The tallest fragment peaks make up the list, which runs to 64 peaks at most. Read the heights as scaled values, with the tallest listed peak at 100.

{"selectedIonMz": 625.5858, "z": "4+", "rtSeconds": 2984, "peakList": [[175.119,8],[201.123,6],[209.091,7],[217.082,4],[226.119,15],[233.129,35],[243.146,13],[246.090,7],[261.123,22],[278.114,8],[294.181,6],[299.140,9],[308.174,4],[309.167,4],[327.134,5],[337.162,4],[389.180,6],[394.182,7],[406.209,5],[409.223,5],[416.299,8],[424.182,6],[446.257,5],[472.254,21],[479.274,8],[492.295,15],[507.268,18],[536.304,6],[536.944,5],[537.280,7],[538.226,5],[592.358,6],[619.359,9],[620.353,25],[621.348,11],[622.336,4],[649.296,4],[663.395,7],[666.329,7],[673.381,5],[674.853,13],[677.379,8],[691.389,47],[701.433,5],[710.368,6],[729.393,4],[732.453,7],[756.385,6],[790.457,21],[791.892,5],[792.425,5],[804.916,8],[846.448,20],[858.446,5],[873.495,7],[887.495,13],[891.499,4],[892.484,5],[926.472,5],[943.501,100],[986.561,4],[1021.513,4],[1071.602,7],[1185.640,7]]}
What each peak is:
| m/z | ion |
|---|---|
| 175.119 | y1 +R |
| 492.295 | y4 +GLF |
| 846.448 | y7 +PQE |
| 943.501 | y8 +P |
| 472.254 | y8++ |
| 1071.602 | y9 +K |
| 536.304 | y9++ |
| 1185.640 | y10 +N |
| 674.853 | y11++ +Y |
| 756.385 | y12++ +Y |
| 804.916 | y13++ +P |
| 536.944 | y13+++ |
| 337.162 | b4 |
| 394.182 | b5 +G |
| 507.268 | b6 +L |
| 620.353 | b7 +L |
| 691.389 | b8 +A |
| 790.457 | b9 +V |
| 891.499 | b10 +T |
| 446.257 | b10++ |
| 926.472 | y8-NH3 |
| 673.381 | b8-H2O |
| 873.495 | b10-H2O |
| 309.167 | a4 |
| 479.274 | a6 |
| 592.358 | a7 |
| 663.395 | a8 |
| 201.123 | int. VT |
| 226.119 | int. PQ |
| 233.129 | int. PY-CO |
| 243.146 | int. NK |
| 261.123 | int. PY |
| 278.114 | int. YN |
| 299.140 | int. YY-CO |
| 308.174 | int. HGL |
| 327.134 | int. YY |
| 406.209 | int. YNK |
| 538.226 | int. PYYN |
| 666.329 | int. PYYNK |
| 537.280 | y13+++ isotope |
Possible peptides:
  AGAHGLLAVTPYYNKPPQEGLFR [0.99]
Formula: C116H175N31O31
Calculated monoisotopic mass: 2498.3070 Da
Precursor error: +2.8 ppm
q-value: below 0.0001
Order not shown by the fragments: A1-H4, P17-E19, G20-F22

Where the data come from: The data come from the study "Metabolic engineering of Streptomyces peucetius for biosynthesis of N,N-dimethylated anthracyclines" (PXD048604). Origin (species): Streptomyces peucetius subsp. caesius. The digesting enzyme was trypsin. MS instrument: Q Exactive HF | fragmentation: HCD.